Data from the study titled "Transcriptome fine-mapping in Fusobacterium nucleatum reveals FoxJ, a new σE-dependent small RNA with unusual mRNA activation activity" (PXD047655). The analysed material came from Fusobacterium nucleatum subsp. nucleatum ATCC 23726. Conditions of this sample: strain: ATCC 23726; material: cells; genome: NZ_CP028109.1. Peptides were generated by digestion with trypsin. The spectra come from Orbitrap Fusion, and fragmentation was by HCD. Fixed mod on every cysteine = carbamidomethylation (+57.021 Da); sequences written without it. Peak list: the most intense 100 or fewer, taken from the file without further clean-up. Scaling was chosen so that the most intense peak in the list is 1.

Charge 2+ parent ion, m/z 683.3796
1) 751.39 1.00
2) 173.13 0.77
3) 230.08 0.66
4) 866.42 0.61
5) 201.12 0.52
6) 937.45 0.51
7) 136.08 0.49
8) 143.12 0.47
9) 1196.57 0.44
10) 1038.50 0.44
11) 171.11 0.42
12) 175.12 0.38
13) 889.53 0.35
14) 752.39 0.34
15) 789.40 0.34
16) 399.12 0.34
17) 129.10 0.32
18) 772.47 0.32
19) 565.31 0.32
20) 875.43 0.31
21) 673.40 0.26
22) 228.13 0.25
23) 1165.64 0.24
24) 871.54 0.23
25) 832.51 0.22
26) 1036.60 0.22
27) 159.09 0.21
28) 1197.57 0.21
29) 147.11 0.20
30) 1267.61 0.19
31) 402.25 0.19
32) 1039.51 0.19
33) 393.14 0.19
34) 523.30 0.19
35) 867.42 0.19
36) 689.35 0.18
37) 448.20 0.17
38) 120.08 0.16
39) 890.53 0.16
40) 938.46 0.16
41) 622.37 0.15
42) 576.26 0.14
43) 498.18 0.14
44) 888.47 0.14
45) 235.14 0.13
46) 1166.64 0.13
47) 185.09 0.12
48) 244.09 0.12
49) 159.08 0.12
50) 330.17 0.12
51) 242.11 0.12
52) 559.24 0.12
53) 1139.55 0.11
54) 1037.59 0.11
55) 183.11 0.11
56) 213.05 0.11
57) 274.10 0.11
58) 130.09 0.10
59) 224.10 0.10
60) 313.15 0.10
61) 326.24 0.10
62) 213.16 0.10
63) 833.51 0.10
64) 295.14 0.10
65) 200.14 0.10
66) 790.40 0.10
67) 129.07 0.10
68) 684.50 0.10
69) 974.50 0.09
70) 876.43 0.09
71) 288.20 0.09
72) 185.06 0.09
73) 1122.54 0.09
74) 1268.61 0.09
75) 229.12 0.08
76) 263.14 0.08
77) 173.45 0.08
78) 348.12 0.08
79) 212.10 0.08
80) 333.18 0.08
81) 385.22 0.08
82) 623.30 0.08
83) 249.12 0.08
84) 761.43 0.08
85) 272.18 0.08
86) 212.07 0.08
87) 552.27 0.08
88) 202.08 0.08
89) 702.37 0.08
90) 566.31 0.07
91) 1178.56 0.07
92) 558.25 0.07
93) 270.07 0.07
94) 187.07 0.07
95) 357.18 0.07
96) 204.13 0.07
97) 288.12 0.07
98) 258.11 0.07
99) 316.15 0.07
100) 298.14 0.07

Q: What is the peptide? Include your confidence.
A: TVEFGPLVYGRK
How sure: 99%
Not ruled out: n/a

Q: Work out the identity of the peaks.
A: imm. F (120.08), y1-H2O (129.10), y1-NH3 (130.09), imm. Y (136.08), y1 (147.11), a2 (173.13), b2-H2O (183.11), b2 (201.12), b3 (330.17), y4 (523.30), y5 (622.37), y7 (832.51), y7 13C (833.51), y8 (889.53), y8 13C (890.53), y9 (1036.60), y9 13C (1037.59), y10 (1165.64), y10 13C (1166.64)